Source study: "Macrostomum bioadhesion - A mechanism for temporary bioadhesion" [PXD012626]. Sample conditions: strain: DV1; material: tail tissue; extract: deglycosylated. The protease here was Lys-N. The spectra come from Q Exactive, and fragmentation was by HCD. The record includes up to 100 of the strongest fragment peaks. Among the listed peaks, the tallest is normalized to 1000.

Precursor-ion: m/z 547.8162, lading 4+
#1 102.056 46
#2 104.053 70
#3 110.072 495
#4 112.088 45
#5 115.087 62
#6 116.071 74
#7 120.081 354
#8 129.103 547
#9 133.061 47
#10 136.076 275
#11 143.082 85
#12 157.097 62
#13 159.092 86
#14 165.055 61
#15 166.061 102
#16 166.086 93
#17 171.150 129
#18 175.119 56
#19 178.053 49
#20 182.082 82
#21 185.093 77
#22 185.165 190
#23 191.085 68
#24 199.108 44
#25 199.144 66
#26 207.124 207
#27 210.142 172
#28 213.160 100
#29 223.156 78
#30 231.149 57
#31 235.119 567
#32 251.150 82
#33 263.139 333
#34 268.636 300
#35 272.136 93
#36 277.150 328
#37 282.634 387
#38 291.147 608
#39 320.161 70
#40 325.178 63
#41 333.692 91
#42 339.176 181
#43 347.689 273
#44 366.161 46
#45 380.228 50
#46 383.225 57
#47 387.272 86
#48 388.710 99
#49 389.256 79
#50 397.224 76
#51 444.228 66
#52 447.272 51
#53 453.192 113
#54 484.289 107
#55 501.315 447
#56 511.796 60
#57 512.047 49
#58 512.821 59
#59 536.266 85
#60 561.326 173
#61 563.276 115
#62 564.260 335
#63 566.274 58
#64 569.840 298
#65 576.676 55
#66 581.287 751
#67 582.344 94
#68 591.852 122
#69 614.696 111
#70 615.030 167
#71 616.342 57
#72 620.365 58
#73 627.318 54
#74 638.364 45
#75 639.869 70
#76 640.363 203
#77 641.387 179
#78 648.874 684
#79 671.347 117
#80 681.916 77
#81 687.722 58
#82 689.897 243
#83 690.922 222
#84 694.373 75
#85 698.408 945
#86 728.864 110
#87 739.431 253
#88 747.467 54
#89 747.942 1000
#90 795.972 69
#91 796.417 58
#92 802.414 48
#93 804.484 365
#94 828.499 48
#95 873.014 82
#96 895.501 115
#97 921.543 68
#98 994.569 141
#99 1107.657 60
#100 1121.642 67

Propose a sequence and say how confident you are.
KSMPHIVVGTPGRVLDLVRN
ID confidence: 0.99

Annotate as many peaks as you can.
104.053 [imm(M)]; 110.072 [imm(H)]; 112.088 [imm(R-NH3)]; 129.103 [internal VG-CO]; 133.061 [y1]; 157.097 [internal VG]; 171.150 [internal VV-CO]; 185.165 [internal IV-CO]; 199.108 [b2-NH3]; 199.144 [internal VV]; 207.124 [internal PH-CO]; 213.160 [internal IV]; 223.156 [internal HI-CO]; 235.119 [internal PH]; 251.150 [internal HI]; 272.136 [y2-NH3]; 282.634 [b5-NH3(2+)]; 291.147 [b5(2+)]; 339.176 [b6-NH3(2+)]; 347.689 [b6(2+)]; 366.161 [internal MPH]; 380.228 [y10(3+)]; 388.710 [b7-NH3(2+)]; 397.224 [b7(2+)]; 444.228 [b4]; 447.272 [internal PHIV]; 453.192 [internal SMPH]; 484.289 [y4-NH3]; 501.315 [y4]; 561.326 [y10-NH3(2+)]; 563.276 [b5-H2O]; 564.260 [b5-NH3]; 569.840 [y10(2+)]; 581.287 [b5]; 582.344 [y16(3+)]; 614.696 [y17(3+)]; 615.030 [y17(3+) 13C]; 616.342 [y5]; 620.365 [y11(2+)]; 638.364 [internal PGRVLD]; 639.869 [y12-H2O(2+)]; 640.363 [y12-NH3(2+)]; 648.874 [y12(2+)]; 689.897 [y13-NH3(2+)]; 694.373 [b6]; 698.408 [y13(2+)]; 739.431 [y14-NH3(2+)]; 747.942 [y14(2+)]; 795.972 [y15-NH3(2+)]; 804.484 [y15(2+)]; 828.499 [y7]; 873.014 [y16(2+)]; 921.543 [y17(2+)]; 1121.642 [y10-NH3]

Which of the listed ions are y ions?
y1, y4, y5, y7, y10, y11, y12, y13, y14, y15, y16 and y17.

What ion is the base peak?
m/z 747.942 = y14(2+); the last 14 residues (VVGTPGRVLDLVRN), charge 2+.